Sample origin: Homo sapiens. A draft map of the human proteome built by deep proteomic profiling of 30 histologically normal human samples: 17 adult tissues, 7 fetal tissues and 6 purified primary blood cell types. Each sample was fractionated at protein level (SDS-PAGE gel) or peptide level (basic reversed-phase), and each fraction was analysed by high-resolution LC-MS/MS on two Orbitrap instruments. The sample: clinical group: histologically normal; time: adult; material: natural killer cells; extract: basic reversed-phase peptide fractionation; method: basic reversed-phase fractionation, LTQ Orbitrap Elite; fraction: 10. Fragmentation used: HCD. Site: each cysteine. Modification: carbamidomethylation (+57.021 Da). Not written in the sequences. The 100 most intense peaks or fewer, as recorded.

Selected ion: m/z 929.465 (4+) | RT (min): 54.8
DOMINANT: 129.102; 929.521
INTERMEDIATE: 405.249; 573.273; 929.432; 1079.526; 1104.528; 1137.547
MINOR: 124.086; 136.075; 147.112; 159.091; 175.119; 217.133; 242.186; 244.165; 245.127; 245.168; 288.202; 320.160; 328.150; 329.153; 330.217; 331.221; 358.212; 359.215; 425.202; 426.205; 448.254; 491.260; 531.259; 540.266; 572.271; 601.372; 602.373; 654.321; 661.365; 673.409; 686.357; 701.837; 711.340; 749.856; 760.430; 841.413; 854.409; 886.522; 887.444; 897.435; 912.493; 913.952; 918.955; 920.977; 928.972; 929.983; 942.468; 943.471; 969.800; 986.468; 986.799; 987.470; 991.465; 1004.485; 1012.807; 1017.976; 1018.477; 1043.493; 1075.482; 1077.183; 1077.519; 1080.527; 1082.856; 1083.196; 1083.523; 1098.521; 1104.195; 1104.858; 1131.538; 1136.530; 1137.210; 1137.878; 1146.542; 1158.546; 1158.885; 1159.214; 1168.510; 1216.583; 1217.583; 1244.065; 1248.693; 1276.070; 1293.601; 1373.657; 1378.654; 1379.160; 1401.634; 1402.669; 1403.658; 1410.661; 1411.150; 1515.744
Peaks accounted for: 136.075 = imm. Y | 159.091 = imm. W | 175.119 = y1 | 242.186 = b2 | 288.202 = y2 | 405.249 = b3 | 531.259 = y8-18^2+ | 540.266 = y8^2+ | 701.837 = y10^2+ | 841.413 = y6 | 942.468 = y7 | 943.471 = y7 iso1 | 1017.976 = y15^2+ | 1018.477 = y15^2+ iso1 | 1043.493 = y16-64^2+ | 1075.482 = y16^2+ | 1079.526 = y8 | 1080.527 = y8 iso1 | 1104.195 = y26^3+ | 1104.528 = y26^3+ iso1 | 1104.858 = y26^3+ iso2 | 1158.546 = y27^3+ | 1158.885 = y27^3+ iso1 | 1159.214 = y27^3+ iso2 | 1216.583 = y9 | 1217.583 = y9 iso1 | 1248.693 = b11-17 | 1276.070 = y19^2+ | 1378.654 = b22-17^2+ | 1379.160 = b22-17^2+ iso1 | 1402.669 = y10 | 1515.744 = y11
Sequences that fit:
#1 LKYPIEHGIITNWDDM[Oxidation]EKIWHHTFYNELR (prob. 0.99)
Modified residues: oxidation on M16
Formula: C172H248N44O47S
Precursor neutral mass: 3713.831 Da
Order not fixed by the main ion series: L1-K2, P4-I10, T11-W13, D15-K18, F24-E27